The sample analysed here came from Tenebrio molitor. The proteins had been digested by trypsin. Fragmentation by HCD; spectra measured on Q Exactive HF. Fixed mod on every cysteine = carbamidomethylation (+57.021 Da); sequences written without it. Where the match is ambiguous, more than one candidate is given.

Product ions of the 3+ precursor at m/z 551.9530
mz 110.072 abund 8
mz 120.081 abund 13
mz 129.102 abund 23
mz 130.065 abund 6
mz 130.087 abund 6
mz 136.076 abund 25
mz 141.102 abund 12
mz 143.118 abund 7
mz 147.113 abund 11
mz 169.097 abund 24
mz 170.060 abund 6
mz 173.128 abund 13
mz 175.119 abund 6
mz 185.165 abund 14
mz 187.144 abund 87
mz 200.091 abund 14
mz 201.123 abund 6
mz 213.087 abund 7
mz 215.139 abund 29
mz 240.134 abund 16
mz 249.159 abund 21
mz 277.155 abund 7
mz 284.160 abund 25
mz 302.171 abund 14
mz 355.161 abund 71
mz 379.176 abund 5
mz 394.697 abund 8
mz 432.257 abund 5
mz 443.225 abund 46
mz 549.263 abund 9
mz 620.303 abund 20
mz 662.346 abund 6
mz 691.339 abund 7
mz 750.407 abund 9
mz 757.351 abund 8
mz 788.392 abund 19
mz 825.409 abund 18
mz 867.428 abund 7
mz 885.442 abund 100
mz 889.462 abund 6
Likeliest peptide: TLSLPAADPPSGDREK (0.99)
Molecular formula: C70H116N20O26 | Theoretical neutral mass: 1652.8370 Da | Mass error: +0.1 ppm | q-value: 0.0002 | Neutral mass: 1652.837 Da
Fragment assignments: 129.102 = y1-H2O, 130.087 = y1-NH3, 141.102 = internal-PA-CO, 147.113 = y1, 169.097 = internal-PA, 173.128 = internal-LS-CO, 187.144 = a2, 201.123 = internal-LS, 213.087 = internal-DP, 215.139 = b2, 240.134 = internal-PAA, 284.160 = b3-H2O, 302.171 = b3, 355.161 = internal-PAAD, 394.697 = y7^2, 432.257 = y3, 443.225 = y8^2, 549.263 = internal-PAADPP, 620.303 = y12^2, 691.339 = y6, 788.392 = y7, 867.428 = y8-H2O, 885.442 = y8